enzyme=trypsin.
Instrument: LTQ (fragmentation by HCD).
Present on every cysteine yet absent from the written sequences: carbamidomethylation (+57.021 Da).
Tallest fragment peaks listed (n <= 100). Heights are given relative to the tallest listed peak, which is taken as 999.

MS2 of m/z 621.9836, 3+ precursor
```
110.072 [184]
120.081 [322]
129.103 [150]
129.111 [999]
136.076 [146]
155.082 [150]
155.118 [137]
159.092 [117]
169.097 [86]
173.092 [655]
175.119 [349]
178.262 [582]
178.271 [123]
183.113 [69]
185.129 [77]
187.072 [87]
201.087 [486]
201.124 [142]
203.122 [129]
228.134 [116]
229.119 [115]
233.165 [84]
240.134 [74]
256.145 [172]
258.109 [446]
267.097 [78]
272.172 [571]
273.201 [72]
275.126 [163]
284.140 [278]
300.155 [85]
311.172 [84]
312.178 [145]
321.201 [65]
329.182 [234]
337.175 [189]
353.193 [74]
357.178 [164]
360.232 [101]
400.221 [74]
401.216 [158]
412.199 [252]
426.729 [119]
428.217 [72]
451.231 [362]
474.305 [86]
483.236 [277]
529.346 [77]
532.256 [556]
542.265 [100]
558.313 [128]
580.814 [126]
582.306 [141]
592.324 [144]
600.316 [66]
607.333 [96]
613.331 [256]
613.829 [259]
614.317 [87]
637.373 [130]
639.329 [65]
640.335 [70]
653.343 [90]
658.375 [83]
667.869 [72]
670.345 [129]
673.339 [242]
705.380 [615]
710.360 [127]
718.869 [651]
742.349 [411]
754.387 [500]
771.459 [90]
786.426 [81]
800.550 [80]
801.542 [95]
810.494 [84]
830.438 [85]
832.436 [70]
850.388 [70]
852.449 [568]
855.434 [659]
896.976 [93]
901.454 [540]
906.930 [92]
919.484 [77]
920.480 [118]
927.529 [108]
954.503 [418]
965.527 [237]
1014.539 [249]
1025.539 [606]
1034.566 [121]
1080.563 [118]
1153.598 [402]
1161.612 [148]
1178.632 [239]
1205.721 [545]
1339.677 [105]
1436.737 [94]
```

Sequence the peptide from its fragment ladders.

A precursor at m/z 621.9836 with charge 3+ means a neutral mass of 1862.929 Da.

The y ladder begins at 19.018 (water plus a proton) and is read from the C-terminus:
y1 175.119: +156.101 = R
y2 312.178: +137.059 = H
y4 542.265: +230.087 = perhaps E + T (order unknown)
y6 742.349: +200.084 = perhaps A + E (order unknown)
y7 855.434: +113.085 = L/I
y8 954.503: +99.069 = V
y9 1025.539: +71.036 = A
y10 1153.598: +128.059 = Q
y11 1339.677: +186.079 = W
y12 1436.737: +97.060 = P
Beyond the last y ion, up to the whole peptide (MH+): 427.20 = a stretch that the mass alone does not identify

b series, read from the N-terminus, starting from a proton (1.007):
b2 201.087: +200.080 = perhaps A + E (order unknown)
b3 258.109: +57.022 = G
b4 357.178: +99.069 = V
b5 428.217: +71.039 = A

Together the steps give {200.080}GVAPWQAVL{200.084}{230.087}HR, with each open stretch written as its mass. Any L could be I.

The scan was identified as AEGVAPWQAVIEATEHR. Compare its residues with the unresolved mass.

The gap of 200.080 is AE, calculated 200.080.
The gap of 200.084 is EA, calculated 200.080.
The gap of 230.087 is TE, calculated 230.090.
Whole peptide: calculated 1862.928 Da, measured 1862.929.

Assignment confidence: near certain
Peak assignments: 175.12 is y1, 312.18 is y2, 542.27 is y4, 742.35 is y6, 855.43 is y7, 954.50 is y8, 1025.54 is y9, 1153.60 is y10, 1339.68 is y11, 670.35 is y11^2+, 1436.74 is y12, 718.87 is y12^2+, 754.39 is y13^2+, 832.44 is y15^2+, 201.09 is b2, 258.11 is b3, 357.18 is b4, 428.22 is b5, 710.36 is y12-NH3^2+, 173.09 is a2, 329.18 is a4, 400.22 is a5, 228.13 is GVA internal, 412.20 is PWQ internal, 483.24 is APWQ internal, 582.31 is PWQAV internal, 110.07 is H immonium, 159.09 is W immonium